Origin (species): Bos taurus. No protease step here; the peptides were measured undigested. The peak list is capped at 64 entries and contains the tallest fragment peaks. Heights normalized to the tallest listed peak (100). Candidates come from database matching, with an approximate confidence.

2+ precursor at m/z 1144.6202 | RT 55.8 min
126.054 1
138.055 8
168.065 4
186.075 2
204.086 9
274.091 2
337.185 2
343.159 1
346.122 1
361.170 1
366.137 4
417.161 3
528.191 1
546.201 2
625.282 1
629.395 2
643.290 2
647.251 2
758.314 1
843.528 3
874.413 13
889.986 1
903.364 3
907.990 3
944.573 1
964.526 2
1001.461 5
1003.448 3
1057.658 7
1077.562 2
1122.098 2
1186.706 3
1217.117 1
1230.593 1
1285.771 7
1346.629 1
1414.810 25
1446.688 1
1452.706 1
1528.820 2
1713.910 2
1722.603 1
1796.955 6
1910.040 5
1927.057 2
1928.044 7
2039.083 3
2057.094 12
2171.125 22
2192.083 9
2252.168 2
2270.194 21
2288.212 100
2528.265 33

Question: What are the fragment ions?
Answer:
* 361.170 = y3 +ENV
* 874.413 = y8
* 1003.448 = y9 +E
* 629.395 = b6
* 843.528 = b8 +TI
* 944.573 = b9 +T
* 1057.658 = b10 +L
* 1186.706 = b11 +E
* 1285.771 = b12 +V
* 1414.810 = b13 +E
* 1713.910 = b16 +PSD
* 907.990 = b17 2+ +T
* 1928.044 = b18 +I
* 964.526 = b18 2+
* 2057.094 = b19 +E
* 2171.125 = b20 +N
* 343.159 = y3-H2O
* 1796.955 = b17-H2O
* 1910.040 = b18-H2O
* 2039.083 = b19-H2O
* 1077.562 = b20-NH3 2+
* 2288.212 = precursor
* 643.290 = int. PSDTIE

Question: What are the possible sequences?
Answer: KTLTGKTITLEVEPSDTIENV
How sure: 99%

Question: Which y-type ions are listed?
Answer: y3, y8 and y9.